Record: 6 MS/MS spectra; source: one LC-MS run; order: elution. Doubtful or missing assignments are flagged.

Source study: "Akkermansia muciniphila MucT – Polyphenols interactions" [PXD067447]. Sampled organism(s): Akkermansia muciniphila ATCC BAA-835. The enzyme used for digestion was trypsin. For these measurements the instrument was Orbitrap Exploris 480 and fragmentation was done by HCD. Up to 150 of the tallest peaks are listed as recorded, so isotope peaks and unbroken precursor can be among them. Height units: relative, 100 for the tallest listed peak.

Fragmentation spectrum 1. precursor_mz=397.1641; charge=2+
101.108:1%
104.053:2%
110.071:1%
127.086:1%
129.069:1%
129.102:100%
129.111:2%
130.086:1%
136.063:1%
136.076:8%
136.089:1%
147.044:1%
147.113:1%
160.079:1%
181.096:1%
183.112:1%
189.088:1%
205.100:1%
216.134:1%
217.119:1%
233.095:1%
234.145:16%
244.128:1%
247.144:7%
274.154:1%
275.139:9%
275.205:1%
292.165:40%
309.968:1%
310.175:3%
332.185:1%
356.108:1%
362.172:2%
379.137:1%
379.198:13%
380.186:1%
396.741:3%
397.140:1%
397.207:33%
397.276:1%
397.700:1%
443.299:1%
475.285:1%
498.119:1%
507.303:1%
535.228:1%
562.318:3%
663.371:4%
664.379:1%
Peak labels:
m/z 101.108: imm(K)
m/z 129.102: y1-H2O
m/z 130.086: y1-NH3
m/z 147.113: y1
m/z 216.134: y2-H2O
m/z 217.119: y2-NH3
m/z 234.145: y2
m/z 356.108: b3-H2O
m/z 535.228: y5
First choice: EEDADSK
Confidence: 0.60

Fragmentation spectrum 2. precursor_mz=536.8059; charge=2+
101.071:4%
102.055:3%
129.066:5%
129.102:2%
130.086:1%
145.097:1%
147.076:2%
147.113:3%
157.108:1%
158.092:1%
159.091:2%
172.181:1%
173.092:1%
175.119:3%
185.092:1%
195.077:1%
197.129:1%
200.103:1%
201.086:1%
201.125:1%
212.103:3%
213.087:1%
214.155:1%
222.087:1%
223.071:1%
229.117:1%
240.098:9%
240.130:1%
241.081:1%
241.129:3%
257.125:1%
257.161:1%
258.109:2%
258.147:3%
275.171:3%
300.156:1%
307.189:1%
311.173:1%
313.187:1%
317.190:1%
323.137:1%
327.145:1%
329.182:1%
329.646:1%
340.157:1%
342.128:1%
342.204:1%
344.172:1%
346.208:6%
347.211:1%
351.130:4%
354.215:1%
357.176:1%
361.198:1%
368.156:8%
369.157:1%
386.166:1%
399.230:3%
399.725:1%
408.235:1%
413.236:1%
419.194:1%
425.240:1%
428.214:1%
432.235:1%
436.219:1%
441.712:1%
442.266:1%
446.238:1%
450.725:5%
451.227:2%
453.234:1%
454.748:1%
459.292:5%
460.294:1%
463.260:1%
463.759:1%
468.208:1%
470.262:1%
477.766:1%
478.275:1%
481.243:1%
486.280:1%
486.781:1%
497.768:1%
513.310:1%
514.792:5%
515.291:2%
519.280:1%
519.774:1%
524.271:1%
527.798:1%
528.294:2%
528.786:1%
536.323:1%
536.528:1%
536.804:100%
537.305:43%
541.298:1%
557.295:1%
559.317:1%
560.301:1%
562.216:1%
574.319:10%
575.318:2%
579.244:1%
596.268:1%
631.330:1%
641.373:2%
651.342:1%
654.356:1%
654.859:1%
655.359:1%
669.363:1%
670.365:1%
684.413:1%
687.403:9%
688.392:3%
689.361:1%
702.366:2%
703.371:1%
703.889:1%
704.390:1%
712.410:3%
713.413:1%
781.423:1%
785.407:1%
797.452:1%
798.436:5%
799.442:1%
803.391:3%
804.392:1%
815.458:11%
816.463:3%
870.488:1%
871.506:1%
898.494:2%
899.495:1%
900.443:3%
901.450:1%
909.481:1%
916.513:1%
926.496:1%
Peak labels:
m/z 101.071: imm(Q)
m/z 157.108: y1-H2O
m/z 158.092: y1-NH3
m/z 159.091: imm(W)
m/z 175.119: y1
m/z 241.129: b2-NH3
m/z 257.161: b5²⁺
m/z 344.172: y2-NH3
m/z 354.215: b3-NH3
m/z 361.198: y2
m/z 408.235: y7²⁺
m/z 432.235: y3
m/z 477.766: y8-NH3²⁺
m/z 486.280: y8²⁺
m/z 486.781: y8²⁺ M+1
m/z 513.310: b5
m/z 527.798: precursor-H2O²⁺
m/z 528.294: precursor-NH3²⁺
m/z 536.804: precursor²⁺
m/z 537.305: precursor²⁺ M+1
m/z 631.330: y5
m/z 641.373: b6
m/z 684.413: a7
m/z 702.366: y6
m/z 703.371: y6 M+1
m/z 712.410: b7
m/z 713.413: b7 M+1
m/z 815.458: y7
m/z 816.463: y7 M+1
m/z 870.488: a8
m/z 898.494: b8
m/z 899.495: b8 M+1
First choice: TRLAAQAWR
Confidence: 0.99
Chemical formula: C47H77N17O12; Precursor error: +3.2 ppm; Backbone bonds with an ion: 8 of 8; Protein match: Large ribosomal subunit protein bL32 (rpmF, B2UMG0)
Likely co-fragmented peptide: EQQLDLAQK [z=2] - y1 147.113, b2 258.109, y2 275.171, y3 346.208, b3 386.166, y4 459.292, y5 574.319, y6 687.403

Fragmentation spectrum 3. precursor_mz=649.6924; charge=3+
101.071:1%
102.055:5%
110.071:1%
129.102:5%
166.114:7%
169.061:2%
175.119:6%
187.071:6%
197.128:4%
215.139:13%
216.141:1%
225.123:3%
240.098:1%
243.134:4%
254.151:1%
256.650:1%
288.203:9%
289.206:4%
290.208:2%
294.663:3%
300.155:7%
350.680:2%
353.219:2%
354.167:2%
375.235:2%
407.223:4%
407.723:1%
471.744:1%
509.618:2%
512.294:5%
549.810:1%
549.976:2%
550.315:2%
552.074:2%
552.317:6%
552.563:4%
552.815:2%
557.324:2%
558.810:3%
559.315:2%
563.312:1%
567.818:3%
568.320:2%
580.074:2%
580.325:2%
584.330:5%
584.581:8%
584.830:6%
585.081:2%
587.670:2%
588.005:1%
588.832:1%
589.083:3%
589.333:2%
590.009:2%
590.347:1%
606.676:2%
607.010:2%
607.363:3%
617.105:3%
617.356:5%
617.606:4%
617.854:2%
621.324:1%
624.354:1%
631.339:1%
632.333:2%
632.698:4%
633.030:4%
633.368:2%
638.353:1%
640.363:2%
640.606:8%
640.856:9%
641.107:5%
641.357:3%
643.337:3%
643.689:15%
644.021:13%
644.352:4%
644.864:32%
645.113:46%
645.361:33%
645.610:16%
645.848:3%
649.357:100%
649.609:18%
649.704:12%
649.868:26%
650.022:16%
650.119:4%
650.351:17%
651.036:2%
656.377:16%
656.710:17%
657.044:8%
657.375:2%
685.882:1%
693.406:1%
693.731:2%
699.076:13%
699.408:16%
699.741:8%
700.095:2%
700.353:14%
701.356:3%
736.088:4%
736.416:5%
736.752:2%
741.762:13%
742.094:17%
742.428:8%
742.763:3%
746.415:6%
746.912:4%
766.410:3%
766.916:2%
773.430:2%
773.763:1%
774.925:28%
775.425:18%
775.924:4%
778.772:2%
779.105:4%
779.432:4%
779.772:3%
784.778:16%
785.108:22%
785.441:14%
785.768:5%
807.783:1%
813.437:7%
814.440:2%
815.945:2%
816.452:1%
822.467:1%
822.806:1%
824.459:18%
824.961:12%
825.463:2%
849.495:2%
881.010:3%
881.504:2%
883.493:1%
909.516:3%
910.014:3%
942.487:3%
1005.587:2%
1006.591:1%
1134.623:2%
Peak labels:
m/z 102.055: a1
m/z 110.071: imm(H)
m/z 169.061: b2-H2O
m/z 175.119: y1
m/z 187.071: b2
m/z 254.151: int. VGP
m/z 256.650: y4²⁺
m/z 288.203: y2
m/z 289.206: y2 M+1
m/z 300.155: b3
m/z 350.680: y6²⁺
m/z 375.235: y3
m/z 407.223: y7²⁺
m/z 407.723: y7²⁺ M+1
m/z 471.744: y8²⁺
m/z 512.294: y4
m/z 549.976: y15³⁺
m/z 550.315: y15³⁺ M+1
m/z 558.810: b11-H2O²⁺
m/z 559.315: b11-H2O²⁺ M+1
m/z 567.818: b11²⁺
m/z 568.320: b11²⁺ M+1
m/z 587.670: y16³⁺
m/z 588.005: y16³⁺ M+1
m/z 606.676: y17³⁺
m/z 607.010: y17³⁺ M+1
m/z 624.354: b12²⁺
m/z 643.337: y5
m/z 643.689: precursor-H2O³⁺
m/z 644.021: precursor-H2O³⁺ M+1
m/z 644.352: precursor-H2O³⁺ M+2
m/z 700.353: y6
m/z 701.356: y6 M+1
m/z 746.415: y13²⁺
m/z 746.912: y13²⁺ M+1
m/z 766.410: y14-NH3²⁺
m/z 766.916: y14-NH3²⁺ M+1
m/z 774.925: y14²⁺
m/z 775.425: y14²⁺ M+1
m/z 775.924: y14²⁺ M+2
m/z 813.437: y7
m/z 814.440: y7 M+1
m/z 815.945: y15-NH3²⁺
m/z 816.452: y15-NH3²⁺ M+1
m/z 824.459: y15²⁺
m/z 824.961: y15²⁺ M+1
m/z 825.463: y15²⁺ M+2
m/z 881.010: y16²⁺
m/z 881.504: y16²⁺ M+1
m/z 909.516: y17²⁺
m/z 910.014: y17²⁺ M+1
m/z 942.487: y8
m/z 1005.587: b10
m/z 1006.591: b10 M+1
m/z 1134.623: b11
First choice: EGLVGPRPAKEIGMHSLR
Confidence: 0.99
Chemical formula: C84H143N27O24S; Precursor error: +1.7 ppm; Backbone bonds with an ion: 13 of 17; Protein match: 4-hydroxy-tetrahydrodipicolinate reductase (dapB, B2UMF1)

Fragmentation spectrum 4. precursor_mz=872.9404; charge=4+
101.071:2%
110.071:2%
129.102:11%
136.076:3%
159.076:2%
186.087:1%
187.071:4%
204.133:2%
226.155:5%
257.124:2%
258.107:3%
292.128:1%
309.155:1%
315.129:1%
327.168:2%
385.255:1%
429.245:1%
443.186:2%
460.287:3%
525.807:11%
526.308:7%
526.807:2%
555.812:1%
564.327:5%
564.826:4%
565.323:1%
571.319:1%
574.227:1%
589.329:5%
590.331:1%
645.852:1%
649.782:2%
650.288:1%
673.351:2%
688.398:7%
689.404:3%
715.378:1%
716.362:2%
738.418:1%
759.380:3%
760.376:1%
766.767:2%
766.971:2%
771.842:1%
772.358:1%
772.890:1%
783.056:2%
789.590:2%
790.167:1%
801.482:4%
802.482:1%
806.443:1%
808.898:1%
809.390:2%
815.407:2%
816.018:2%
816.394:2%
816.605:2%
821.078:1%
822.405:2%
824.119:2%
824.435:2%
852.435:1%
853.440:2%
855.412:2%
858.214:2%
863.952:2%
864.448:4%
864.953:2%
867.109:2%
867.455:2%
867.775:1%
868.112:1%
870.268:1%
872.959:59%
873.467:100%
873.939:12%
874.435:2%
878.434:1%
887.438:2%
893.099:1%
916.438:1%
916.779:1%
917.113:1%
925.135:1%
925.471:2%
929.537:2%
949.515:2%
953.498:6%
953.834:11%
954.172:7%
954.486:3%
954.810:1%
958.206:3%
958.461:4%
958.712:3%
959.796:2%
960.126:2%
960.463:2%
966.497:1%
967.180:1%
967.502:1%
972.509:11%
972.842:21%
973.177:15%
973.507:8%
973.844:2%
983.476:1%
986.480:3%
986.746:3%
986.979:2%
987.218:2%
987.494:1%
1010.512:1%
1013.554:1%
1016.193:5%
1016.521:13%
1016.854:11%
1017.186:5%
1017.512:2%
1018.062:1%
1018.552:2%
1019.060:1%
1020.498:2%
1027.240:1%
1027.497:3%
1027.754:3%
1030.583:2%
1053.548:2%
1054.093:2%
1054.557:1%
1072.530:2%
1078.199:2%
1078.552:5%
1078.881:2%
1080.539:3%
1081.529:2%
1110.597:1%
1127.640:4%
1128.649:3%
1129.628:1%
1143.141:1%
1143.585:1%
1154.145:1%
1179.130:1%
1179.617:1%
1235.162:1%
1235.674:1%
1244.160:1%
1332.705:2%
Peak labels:
m/z 101.071: imm(Q)
m/z 110.071: imm(H)
m/z 136.076: imm(Y)
m/z 159.076: a2
m/z 187.071: b2
m/z 257.124: int. AGQ
m/z 258.107: b3
m/z 315.129: b4
m/z 385.255: y3
m/z 443.186: b5
m/z 525.807: y9²⁺
m/z 526.308: y9²⁺ M+1
m/z 526.807: y9²⁺ M+2
m/z 574.227: b6
m/z 806.443: y14²⁺
m/z 953.498: y25³⁺
m/z 953.834: y25³⁺ M+1
m/z 954.172: y25³⁺ M+2
m/z 972.509: y26³⁺
m/z 972.842: y26³⁺ M+1
m/z 973.177: y26³⁺ M+2
m/z 973.507: y26³⁺ M+3
m/z 1016.193: y27³⁺
m/z 1016.521: y27³⁺ M+1
m/z 1016.854: y27³⁺ M+2
m/z 1017.186: y27³⁺ M+3
m/z 1018.062: y18²⁺
m/z 1235.162: y22²⁺
m/z 1235.674: y22²⁺ M+1
First choice: DAAGQMGPYEYSLAHTGKHPLVDPSRPVEPLR
Confidence: 0.90
Chemical formula: C154H238N44O47S; Precursor error: +0.5 ppm; Backbone bonds with an ion: 11 of 31; Protein match: Nickel-dependent hydrogenase large subunit (Amuc_2129, B2UPR0)

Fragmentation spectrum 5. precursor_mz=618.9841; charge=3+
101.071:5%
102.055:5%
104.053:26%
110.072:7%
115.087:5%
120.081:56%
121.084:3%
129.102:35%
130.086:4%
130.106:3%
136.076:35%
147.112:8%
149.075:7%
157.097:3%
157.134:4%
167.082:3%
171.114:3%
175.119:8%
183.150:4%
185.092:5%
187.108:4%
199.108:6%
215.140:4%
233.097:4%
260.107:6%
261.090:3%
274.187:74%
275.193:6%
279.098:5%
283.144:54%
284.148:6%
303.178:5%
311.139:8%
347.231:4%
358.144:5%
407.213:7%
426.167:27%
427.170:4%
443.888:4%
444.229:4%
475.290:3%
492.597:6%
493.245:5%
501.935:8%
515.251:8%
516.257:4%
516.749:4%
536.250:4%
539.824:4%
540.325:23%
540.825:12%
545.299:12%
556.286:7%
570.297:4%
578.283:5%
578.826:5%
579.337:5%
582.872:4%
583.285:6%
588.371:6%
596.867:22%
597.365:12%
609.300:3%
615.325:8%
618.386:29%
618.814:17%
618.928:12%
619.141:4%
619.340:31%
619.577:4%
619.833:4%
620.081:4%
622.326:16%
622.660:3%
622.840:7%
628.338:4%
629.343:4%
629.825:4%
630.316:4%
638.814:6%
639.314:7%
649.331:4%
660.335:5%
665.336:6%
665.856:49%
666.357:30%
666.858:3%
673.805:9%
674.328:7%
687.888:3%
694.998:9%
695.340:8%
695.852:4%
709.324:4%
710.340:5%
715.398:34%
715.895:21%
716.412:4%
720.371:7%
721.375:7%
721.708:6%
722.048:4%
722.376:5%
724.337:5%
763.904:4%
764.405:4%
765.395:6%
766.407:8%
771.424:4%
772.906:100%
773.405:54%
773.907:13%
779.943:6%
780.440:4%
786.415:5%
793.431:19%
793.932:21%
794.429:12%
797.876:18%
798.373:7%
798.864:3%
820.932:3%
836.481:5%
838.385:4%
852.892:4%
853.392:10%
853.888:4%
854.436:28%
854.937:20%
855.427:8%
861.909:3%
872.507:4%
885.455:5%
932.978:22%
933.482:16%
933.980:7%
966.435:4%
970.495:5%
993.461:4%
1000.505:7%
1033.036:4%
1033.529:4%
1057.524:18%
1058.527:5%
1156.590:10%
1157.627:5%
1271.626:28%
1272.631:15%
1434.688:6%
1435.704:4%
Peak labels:
m/z 120.081: imm(F)
m/z 121.084: imm(F) M+1
m/z 129.102: int. GV-CO
m/z 130.106: int. GV-CO M+1
m/z 136.076: imm(Y)
m/z 157.097: int. GV
m/z 175.119: y1
m/z 187.108: int. VS
m/z 274.187: y2
m/z 275.193: y2 M+1
m/z 279.098: int. YD
m/z 283.144: a2
m/z 284.148: a2 M+1
m/z 311.139: b2
m/z 426.167: b3
m/z 427.170: b3 M+1
m/z 545.299: y5
m/z 578.826: y11²⁺
m/z 660.335: y6
m/z 665.856: y13²⁺
m/z 666.357: y13²⁺ M+1
m/z 666.858: y13²⁺ M+2
m/z 715.398: y14²⁺
m/z 715.895: y14²⁺ M+1
m/z 763.904: y15-H2O²⁺
m/z 764.405: y15-H2O²⁺ M+1
m/z 772.906: y15²⁺
m/z 773.405: y15²⁺ M+1
m/z 773.907: y15²⁺ M+2
m/z 854.436: y16²⁺
m/z 854.937: y16²⁺ M+1
First choice: FYDVSSGALRVDGVDVR
Confidence: 0.99
Chemical formula: C81H127N23O27; Precursor error: +1.8 ppm; Backbone bonds with an ion: 9 of 16; Protein match: ABC transporter related (Amuc_0156, B2ULV6)

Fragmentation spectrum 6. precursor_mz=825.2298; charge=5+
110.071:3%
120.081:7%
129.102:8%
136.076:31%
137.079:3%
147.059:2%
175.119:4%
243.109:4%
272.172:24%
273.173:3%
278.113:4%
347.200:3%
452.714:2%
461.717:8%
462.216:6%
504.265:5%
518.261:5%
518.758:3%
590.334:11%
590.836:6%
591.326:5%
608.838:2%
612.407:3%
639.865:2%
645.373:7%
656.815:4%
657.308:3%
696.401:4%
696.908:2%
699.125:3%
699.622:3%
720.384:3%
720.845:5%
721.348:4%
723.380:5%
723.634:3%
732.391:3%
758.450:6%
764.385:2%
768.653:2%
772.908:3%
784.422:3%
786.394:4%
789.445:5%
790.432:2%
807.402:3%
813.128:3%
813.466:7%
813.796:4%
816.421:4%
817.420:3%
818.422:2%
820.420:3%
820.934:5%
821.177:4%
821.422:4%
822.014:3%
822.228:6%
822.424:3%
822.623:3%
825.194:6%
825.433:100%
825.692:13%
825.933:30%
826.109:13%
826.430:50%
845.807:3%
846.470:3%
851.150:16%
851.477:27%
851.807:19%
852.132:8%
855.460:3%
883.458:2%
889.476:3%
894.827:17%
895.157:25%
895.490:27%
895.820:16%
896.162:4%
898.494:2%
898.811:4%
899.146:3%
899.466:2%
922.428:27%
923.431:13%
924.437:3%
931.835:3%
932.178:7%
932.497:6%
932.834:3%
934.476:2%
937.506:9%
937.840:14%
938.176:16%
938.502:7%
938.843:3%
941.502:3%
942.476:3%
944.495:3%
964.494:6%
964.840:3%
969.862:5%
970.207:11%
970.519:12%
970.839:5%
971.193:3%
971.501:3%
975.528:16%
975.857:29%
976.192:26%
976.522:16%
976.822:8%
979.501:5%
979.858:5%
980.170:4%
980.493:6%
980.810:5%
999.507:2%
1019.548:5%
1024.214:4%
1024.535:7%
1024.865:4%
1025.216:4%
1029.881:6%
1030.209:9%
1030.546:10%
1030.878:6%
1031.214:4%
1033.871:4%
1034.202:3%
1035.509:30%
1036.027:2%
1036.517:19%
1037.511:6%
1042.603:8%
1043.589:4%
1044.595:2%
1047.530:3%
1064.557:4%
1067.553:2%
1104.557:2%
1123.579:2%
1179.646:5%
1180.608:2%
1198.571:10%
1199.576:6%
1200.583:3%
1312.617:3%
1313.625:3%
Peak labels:
m/z 110.071: imm(H)
m/z 120.081: imm(F)
m/z 136.076: imm(Y)
m/z 137.079: imm(Y) M+1
m/z 175.119: y1
m/z 243.109: int. NQ
m/z 278.113: int. YN
m/z 347.200: y3
m/z 452.714: b8-H2O²⁺
m/z 461.717: b8²⁺
m/z 462.216: b8²⁺ M+1
m/z 518.261: b9²⁺
m/z 518.758: b9²⁺ M+1
m/z 590.334: y11²⁺
m/z 590.836: y11²⁺ M+1
m/z 639.865: y12²⁺
m/z 645.373: y6
m/z 656.815: b11²⁺
m/z 696.401: y13²⁺
m/z 696.908: y13²⁺ M+1
m/z 720.845: b12²⁺
m/z 721.348: b12²⁺ M+1
m/z 758.450: y7
m/z 789.445: y21³⁺
m/z 807.402: b7
m/z 813.128: y22³⁺
m/z 813.466: y22³⁺ M+1
m/z 813.796: y22³⁺ M+2
m/z 851.150: y23³⁺
m/z 851.477: y23³⁺ M+1
m/z 851.807: y23³⁺ M+2
m/z 894.827: y24³⁺
m/z 895.157: y24³⁺ M+1
m/z 895.490: y24³⁺ M+2
m/z 895.820: y24³⁺ M+3
m/z 922.428: b8
m/z 923.431: b8 M+1
m/z 924.437: b8 M+2
m/z 937.506: y25³⁺
m/z 937.840: y25³⁺ M+1
m/z 938.176: y25³⁺ M+2
m/z 975.528: y26³⁺
m/z 975.857: y26³⁺ M+1
m/z 976.192: y26³⁺ M+2
m/z 976.522: y26³⁺ M+3
m/z 1029.881: y27³⁺
m/z 1030.209: y27³⁺ M+1
m/z 1030.546: y27³⁺ M+2
m/z 1030.878: y27³⁺ M+3
m/z 1035.509: b9
m/z 1036.517: b9 M+1
m/z 1042.603: y10
m/z 1067.553: y28³⁺
m/z 1179.646: y11
m/z 1198.571: b10
m/z 1199.576: b10 M+1
m/z 1200.583: b10 M+2
m/z 1312.617: b11
m/z 1313.625: b11 M+1
First choice: TGERIYSDLYNQMNAFSLRDKLDLVHGNILNAITAR
Confidence: 0.90
Chemical formula: C180H289N53O56S; Precursor error: +0.2 ppm; Backbone bonds with an ion: 17 of 35; Protein match: Uncharacterized protein (Amuc_1985, B2UNT0)